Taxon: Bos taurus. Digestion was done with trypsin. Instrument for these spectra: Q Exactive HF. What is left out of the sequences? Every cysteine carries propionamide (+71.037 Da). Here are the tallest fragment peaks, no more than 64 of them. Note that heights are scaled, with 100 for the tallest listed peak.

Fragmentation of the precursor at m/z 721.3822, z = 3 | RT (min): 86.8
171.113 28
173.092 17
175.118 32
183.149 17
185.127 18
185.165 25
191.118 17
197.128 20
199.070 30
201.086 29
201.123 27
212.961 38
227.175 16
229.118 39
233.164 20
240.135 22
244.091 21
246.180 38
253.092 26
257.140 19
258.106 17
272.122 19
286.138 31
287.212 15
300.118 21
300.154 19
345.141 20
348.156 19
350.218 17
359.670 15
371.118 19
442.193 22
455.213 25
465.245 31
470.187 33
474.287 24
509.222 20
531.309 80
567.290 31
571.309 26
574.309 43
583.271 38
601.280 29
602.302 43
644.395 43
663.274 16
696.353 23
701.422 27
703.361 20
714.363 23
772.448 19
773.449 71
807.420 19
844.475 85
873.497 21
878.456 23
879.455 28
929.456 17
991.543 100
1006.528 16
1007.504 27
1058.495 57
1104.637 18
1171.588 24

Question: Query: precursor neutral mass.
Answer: 2161.125 Da, from (m/z − 1.00728) × 3.

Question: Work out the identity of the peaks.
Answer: y2 246.180, y4 474.287, y5 531.309, y6 644.395, y8 844.475, y9 991.543, y10 1104.637, b6 601.280, b7 714.363, b10 929.456, b11 1058.495, b12 1171.588, b2-18 199.070, b4-18 371.118, b5-18 470.187, b6-18 583.271, b7-18 696.353, int. LG 171.113, int. AE-28 173.092, int. AE 201.086, int. LS 201.123, int. LL 227.175, int. EV 229.118, int. GAE 258.106, int. GDV 272.122, int. GEV 286.138, int. ELG 300.154, int. SGAE 345.141, int. FAE 348.156

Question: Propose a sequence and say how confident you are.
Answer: ESGDVLLSGAEIFAELGEVVK
Confidence: firm